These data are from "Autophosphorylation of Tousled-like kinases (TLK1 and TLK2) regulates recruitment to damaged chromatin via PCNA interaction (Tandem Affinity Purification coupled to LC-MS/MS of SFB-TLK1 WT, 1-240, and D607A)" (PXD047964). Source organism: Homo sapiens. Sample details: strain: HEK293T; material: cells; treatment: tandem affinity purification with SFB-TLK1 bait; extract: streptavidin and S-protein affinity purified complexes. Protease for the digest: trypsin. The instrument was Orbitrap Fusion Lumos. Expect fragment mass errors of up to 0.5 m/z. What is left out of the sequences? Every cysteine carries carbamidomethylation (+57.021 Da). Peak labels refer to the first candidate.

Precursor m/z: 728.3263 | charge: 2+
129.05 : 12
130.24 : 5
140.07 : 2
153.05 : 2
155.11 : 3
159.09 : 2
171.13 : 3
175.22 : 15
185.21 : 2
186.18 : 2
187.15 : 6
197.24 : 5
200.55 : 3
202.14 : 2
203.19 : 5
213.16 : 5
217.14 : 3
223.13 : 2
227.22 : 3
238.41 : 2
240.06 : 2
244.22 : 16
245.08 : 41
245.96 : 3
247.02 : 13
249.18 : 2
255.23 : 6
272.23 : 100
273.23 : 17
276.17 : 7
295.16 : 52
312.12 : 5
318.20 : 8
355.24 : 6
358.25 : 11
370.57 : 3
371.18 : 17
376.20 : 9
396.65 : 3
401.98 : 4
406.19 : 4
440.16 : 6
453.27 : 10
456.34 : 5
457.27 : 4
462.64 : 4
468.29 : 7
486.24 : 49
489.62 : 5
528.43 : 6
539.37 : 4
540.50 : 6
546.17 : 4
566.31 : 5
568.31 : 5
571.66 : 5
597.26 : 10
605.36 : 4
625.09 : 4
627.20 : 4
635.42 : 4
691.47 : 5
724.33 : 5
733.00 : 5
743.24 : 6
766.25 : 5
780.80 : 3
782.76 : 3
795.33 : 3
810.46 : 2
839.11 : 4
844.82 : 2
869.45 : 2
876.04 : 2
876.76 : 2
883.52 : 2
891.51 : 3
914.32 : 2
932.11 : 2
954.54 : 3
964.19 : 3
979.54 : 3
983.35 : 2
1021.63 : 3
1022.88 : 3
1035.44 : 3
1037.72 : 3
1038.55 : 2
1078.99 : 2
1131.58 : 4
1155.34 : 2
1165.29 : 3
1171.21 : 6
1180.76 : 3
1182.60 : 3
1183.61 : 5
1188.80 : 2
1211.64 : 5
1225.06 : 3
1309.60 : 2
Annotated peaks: [(272.23, "y2"), (245.08, "b2"), (371.18, "y3"), (175.22, "y1"), (597.26, "y5-H2O or y10-H2O++"), (255.23, "y2-NH3"), (1211.64, "y10"), (217.14, "a2"), (227.22, "b2-H2O"), (1309.60, "y11-NH3")]
Hits:
1. EDNDPNRDEVPR, strong, 90%
Formula: C57H90N20O25
Calculated mass: 1454.6386 Da
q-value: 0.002
Source protein: Uncharacterized protein CXorf49 (CXorf49, A8MYA2)
Position in protein: 395-406
Species: Homo sapiens
Neutral mass: 1454.638 Da